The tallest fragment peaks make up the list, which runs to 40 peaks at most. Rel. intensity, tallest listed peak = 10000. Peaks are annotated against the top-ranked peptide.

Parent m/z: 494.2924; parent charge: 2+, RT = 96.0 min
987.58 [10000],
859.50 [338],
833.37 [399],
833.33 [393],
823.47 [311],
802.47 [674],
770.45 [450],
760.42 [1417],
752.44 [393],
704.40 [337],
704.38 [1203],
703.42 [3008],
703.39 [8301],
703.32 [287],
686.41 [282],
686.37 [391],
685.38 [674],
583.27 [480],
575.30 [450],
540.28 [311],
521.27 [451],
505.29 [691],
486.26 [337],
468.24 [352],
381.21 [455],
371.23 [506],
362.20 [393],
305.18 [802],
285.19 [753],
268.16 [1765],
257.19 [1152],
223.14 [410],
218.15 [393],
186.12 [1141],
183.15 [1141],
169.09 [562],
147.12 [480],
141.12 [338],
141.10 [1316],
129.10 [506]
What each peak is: 186.12 [b1], 218.15 [y2], 257.19 [a2], 268.16 [b2-NH3], 285.19 [b2], 305.18 [y3], 486.26 [internal-PTSLS], 505.29 [y5], 685.38 [y7-H2O], 686.37 [y7-NH3], 703.39 [y7], 752.44 [b7-H2O], 770.45 [b7], 802.47 [y8], 823.47 [b8-H2O]
Leading candidate: (+57.02)-KVPTSLSAK [0.75]; or K(+57.02)VPTSLSAK [0.15]
Observed mass: 986.570 Da

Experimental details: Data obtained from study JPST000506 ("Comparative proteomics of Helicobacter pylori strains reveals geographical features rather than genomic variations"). Sample conditions: organism: Helicobacter pylori. The proteins had been digested by trypsin.